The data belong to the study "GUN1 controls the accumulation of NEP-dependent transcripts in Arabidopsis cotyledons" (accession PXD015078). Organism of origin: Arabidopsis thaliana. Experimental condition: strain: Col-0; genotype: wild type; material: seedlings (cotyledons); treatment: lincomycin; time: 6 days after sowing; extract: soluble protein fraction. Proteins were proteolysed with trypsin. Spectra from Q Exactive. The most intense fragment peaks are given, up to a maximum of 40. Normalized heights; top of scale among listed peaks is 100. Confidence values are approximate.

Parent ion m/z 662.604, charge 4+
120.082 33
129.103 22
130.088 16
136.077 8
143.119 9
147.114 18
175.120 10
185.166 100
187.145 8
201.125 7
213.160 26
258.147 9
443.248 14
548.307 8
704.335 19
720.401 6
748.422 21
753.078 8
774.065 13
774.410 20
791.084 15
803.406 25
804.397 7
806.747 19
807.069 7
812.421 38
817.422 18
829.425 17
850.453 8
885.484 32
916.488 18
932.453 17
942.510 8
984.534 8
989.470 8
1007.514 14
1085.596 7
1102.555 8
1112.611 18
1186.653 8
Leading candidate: VIN(deam)DRFGIVEGLM(ox)TTVHSITATQK
Confidence: 85%
Mods: deamidation on N3 and oxidation on M13; Theoretical neutral mass: 2646.3687 Da; Backbone bonds with an ion: 11 of 23; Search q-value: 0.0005
Peak assignments: 120.082 imm(F); 129.103 y1-H2O; 130.088 y1-NH3; 147.114 y1; 185.166 a2; 201.125 internal TV; 213.160 b2; 258.147 y2-NH3; 443.248 y8(2+); 548.307 y5; 748.422 y7; 774.065 y21(3+); 803.406 b7; 812.421 y22(3+); 885.484 y8; 916.488 b8; 942.510 y18-H2O(2+); 984.534 y9; 1085.596 y10; 1186.653 y11